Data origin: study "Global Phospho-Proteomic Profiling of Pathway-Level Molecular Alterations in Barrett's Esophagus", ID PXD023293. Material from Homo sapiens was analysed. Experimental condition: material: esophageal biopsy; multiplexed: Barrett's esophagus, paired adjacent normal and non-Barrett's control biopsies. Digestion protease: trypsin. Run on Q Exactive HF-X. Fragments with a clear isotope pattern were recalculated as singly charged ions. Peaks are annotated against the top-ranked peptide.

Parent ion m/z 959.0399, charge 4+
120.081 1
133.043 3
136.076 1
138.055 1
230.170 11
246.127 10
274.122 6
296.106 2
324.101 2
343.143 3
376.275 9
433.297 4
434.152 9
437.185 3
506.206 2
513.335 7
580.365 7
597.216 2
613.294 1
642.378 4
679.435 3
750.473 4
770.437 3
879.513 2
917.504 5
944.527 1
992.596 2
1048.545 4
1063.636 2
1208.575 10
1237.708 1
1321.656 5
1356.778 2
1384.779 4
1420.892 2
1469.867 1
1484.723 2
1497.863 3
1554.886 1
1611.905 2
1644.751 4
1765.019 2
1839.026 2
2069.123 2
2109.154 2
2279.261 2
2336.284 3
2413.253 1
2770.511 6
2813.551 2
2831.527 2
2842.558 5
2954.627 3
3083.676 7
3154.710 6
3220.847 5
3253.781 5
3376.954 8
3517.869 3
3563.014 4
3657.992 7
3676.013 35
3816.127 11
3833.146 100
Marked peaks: p at 3833.15 | cleaved tag at 230.17 | y1 at 376.28 | y25 at 3376.95 | y3 at 580.37 | b24 at 3083.68 | b25 at 3154.71 | b21 at 2770.51 | y24 at 3220.85 | b26 at 3253.78 | y27 at 3563.01 | y2 at 433.30 | b10 at 1384.78 | y5 at 750.47 | y18 at 2336.28 | b11 at 1497.86 | b23 at 2954.63 | y4 at 679.44 | y9 at 1420.89 | b17 at 2069.12 | b13 at 1611.91 | y7 at 992.60 | y8 at 1063.64 | y15 at 2109.15 | b15 at 1839.03 | y6 at 879.51 | a10 at 1356.78 | y12 at 1765.02 | y17 at 2279.26 | b12 at 1554.89 | b5 at 613.29 | b9 at 1237.71 | imm(F) at 120.08 | a11 at 1469.87 | b20 at 2413.25
Best match: (+42.01)-VEADRPGK(+229.16)LFIGGLNTETNEK(+229.16)ALEAVFGK(+229.16)
Chance of being right: 99%
Alternative assignments: none
Modified residues: acetylation on the N-terminus, a TMT 6/10/11-plex tag on K8, a TMT 6/10/11-plex tag on K21 and a TMT 6/10/11-plex tag on K29
Elemental formula: C164[13C]12H285N40[15N]3O51
Precursor mass error: -1.0 ppm
Backbone bonds with an ion: 20 of 28
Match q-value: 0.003
Order taken from the database: V1-E2, A3-D4, P6-L9, T16-E17, T18-E20